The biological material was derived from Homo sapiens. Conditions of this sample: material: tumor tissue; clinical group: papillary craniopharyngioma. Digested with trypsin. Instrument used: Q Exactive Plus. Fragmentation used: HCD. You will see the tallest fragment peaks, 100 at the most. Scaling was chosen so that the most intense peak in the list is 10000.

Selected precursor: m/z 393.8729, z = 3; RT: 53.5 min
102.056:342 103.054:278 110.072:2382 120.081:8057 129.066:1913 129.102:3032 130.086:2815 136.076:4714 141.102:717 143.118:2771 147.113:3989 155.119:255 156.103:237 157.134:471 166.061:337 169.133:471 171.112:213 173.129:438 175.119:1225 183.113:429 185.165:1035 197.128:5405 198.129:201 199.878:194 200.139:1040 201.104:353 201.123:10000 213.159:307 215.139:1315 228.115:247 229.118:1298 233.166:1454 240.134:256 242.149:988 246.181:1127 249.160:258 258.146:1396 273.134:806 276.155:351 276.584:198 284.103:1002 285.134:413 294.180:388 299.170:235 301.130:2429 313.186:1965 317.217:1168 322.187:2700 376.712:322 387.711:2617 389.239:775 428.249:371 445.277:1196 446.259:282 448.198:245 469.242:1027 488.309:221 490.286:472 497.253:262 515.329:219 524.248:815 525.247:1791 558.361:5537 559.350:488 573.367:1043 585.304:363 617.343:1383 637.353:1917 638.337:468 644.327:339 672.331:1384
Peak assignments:
102.056,a1
110.072,imm H
120.081,imm F
129.102,y1-H2O
130.086,y1-NH3
136.076,imm Y
147.113,y1
215.139,a2
258.146,y2-H2O
276.155,y2
387.711,y6++
389.239,y3
448.198,int YHF
469.242,y7++
490.286,y4
525.247,b4-H2O
637.353,y5
Best match: EIYHFTLEK
Confidence: confident, 99%
Modified residues: none
Elemental formula: C56H82N12O16
Precursor error: -0.3 ppm
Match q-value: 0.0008
Organism: Homo sapiens
Measured neutral mass: 1178.597 Da